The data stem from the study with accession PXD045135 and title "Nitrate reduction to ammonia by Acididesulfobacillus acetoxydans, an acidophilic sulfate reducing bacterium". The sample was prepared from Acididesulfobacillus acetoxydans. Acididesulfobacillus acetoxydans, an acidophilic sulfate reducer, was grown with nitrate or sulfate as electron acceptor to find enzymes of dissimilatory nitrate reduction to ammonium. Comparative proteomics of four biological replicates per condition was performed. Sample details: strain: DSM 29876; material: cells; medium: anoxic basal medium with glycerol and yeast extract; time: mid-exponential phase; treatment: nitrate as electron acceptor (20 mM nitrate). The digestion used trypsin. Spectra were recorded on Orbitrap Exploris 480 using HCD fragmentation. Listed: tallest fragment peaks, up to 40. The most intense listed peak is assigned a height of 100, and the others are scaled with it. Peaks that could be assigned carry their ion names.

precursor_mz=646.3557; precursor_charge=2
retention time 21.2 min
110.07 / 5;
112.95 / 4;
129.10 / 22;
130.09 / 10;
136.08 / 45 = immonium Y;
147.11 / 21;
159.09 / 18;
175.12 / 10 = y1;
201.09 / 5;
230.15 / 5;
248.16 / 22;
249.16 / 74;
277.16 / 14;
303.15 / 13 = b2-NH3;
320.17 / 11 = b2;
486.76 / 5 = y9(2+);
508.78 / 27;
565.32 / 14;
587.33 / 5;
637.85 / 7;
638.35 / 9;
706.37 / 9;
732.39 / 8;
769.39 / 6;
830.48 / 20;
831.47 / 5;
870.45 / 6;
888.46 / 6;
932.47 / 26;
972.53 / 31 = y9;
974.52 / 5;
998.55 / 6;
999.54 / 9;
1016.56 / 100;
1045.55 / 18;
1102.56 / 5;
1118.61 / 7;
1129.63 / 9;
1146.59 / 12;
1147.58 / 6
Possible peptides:
1) YRPAMTNLLGR (60%)
Precursor neutral mass: 1290.697 Da